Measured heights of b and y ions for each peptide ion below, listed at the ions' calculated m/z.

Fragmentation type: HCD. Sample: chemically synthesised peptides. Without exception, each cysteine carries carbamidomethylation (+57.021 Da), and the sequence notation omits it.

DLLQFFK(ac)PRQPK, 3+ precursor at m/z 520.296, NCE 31
147.113 4 y1
229.118 49 b2
244.166 11 y2
313.193 5 y5 2+
342.202 6 b3
398.245 12 y6 2+
471.780 27 y7 2+
545.314 100 y8 2+
609.343 62 y9 2+
625.378 62 y5
665.885 80 y10 2+
795.484 17 y6
942.552 26 y7
1089.620 25 y8

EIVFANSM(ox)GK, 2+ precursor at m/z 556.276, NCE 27
204.134 3 y2
243.134 59 b2
342.202 18 b3
351.170 3 y3
385.679 21 y7 2+
435.213 23 y8 2+
438.202 10 y4
489.271 2 b4
552.245 33 y5
560.308 2 b5
623.282 72 y6
770.350 100 y7
869.419 66 y8

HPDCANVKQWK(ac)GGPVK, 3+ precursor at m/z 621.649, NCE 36
147.113 72 y1
235.119 84 b2
343.234 37 y3
400.255 38 y4
457.277 91 y5
510.177 11 b4
535.311 11 y9 2+
581.214 10 b5
627.382 67 y6
695.257 40 b6
757.401 9 y13 2+
794.325 48 b7
813.462 100 y7
814.914 23 y14 2+
863.441 52 y15 2+
941.520 73 y8
1069.615 57 y9
1168.684 13 y10
1282.727 10 y11

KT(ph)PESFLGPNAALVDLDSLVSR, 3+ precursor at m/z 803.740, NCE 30
175.119 3 y1
262.151 8 y2
310.116 7 b2
361.219 9 y3
474.303 5 y4
536.212 4 b4
561.336 24 y5
576.260 12 b10 2+
611.779 46 b11 2+
623.244 2 b5
647.297 20 b12 2+
676.362 35 y6
703.839 5 b13 2+
735.402 4 y14 2+
770.312 3 b6
789.446 30 y7
810.887 4 b15 2+
883.396 14 b7
904.473 100 y8
940.418 13 b8
1003.542 71 y9
1116.626 33 y10
1151.513 3 b10
1187.663 13 y11
1222.550 4 b11
1258.700 3 y12
1293.588 16 b12
1406.672 4 b13

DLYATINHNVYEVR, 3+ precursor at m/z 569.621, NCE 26
175.119 2 y1
229.118 20 b2
274.187 7 y2
392.182 7 b3
403.230 2 y3
458.735 3 y7 2+
463.219 2 b4
515.757 8 y8 2+
566.293 6 y4
572.299 9 y9 2+
622.823 39 y10 2+
658.341 58 y11 2+
665.362 3 y5
739.873 100 y12 2+
779.405 6 y6
916.464 4 y7
1030.506 6 y8
1042.495 1 b9

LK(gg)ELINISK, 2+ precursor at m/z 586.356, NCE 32
147.113 16 y1
234.145 38 y2
347.229 10 y3
356.229 15 b2
461.272 27 y4
469.787 2 b7 2+
485.272 16 b3
529.814 37 y8 2+
574.356 18 y5
598.356 12 b4
687.440 24 y6
711.440 12 b5
816.483 100 y7
825.483 18 b6
938.567 3 b7
1058.620 17 y8

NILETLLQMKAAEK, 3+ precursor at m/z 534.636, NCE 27
147.113 2 y1
228.134 14 b2
341.218 3 b3
418.230 1 y4
459.758 2 y8 2+
516.299 3 y9 2+
546.325 1 y5
566.823 12 y10 2+
631.345 24 y11 2+
677.365 3 y6
687.887 100 y12 2+
744.429 2 y13 2+
805.424 4 y7
918.508 4 y8
1031.592 1 y9
1132.639 2 y10

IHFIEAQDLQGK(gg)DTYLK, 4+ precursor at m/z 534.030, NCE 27
147.113 27 y1
251.150 34 b2
260.197 20 y2
320.676 14 b5 2+
356.195 16 b6 2+
398.219 68 b3
420.224 3 b7 2+
423.260 11 y3
441.240 8 y6 2+
469.751 27 y7 2+
474.912 6 y11 3+
477.738 6 b8 2+
498.591 5 y12 3+
498.928 4 b12 3+
511.303 65 b4
524.308 19 y4
533.780 38 y8 2+
534.280 43 b9 2+
590.322 29 y9 2+
639.335 49 y5
640.345 100 b5
647.836 69 y10 2+
674.009 2 y16 3+
711.382 47 b6
711.865 23 y11 2+
747.383 26 y12 2+
747.889 18 b12 2+
839.441 4 b7
881.473 11 y6
937.458 7 b15 2+
938.494 68 y7
954.468 21 b8
1066.553 14 y8
1067.552 8 b9
1179.637 5 y9
1294.664 4 y10

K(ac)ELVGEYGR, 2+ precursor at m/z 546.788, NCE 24
232.140 5 y2
300.155 60 b2
395.204 11 y3
413.239 56 b3
431.221 3 b7 2+
512.308 23 b4
524.246 5 y4
569.329 2 b5
581.268 100 y5
680.336 60 y6
698.372 4 b6
793.420 90 y7
861.435 2 b7
922.463 16 y8

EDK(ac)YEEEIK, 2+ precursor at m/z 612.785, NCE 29
147.113 31 y1
245.077 2 b2
260.197 30 y2
389.239 14 y3
415.182 19 b3
490.750 28 y7 2+
518.282 29 y4
647.325 74 y5
810.388 100 y6
980.494 15 y7
1095.521 6 y8

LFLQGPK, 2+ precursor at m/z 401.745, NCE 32
147.113 10 y1
244.166 20 y2
261.160 15 b2
301.187 59 y3
429.246 20 y4
542.330 100 y5
689.398 75 y6